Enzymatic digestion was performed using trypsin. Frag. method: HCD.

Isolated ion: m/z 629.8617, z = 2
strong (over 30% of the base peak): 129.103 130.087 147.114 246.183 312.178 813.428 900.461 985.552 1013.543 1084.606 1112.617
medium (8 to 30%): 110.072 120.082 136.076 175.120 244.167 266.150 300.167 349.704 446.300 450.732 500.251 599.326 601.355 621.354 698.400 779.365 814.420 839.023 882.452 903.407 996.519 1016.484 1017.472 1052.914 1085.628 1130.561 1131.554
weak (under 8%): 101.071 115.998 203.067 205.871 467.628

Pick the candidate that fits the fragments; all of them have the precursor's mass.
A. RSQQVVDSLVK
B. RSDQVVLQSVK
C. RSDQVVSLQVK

Option A.

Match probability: 0.99
Interpreted peaks:
* 101.071 = immonium Q
* 129.103 = y1-H2O
* 130.087 = y1-NH3
* 147.114 = y1
* 203.067 = int(DS)
* 246.183 = y2
* 300.167 = b5 2+
* 349.704 = b6 2+
* 446.300 = y4
* 450.732 = b8 2+
* 500.251 = b4
* 599.326 = b5
* 621.354 = precursor-NH3 2+
* 698.400 = b6
* 813.428 = b7
* 882.452 = b8-H2O
* 900.461 = b8
* 985.552 = a9
* 996.519 = b9-NH3
* 1013.543 = b9
* 1084.606 = y10-H2O
* 1112.617 = b10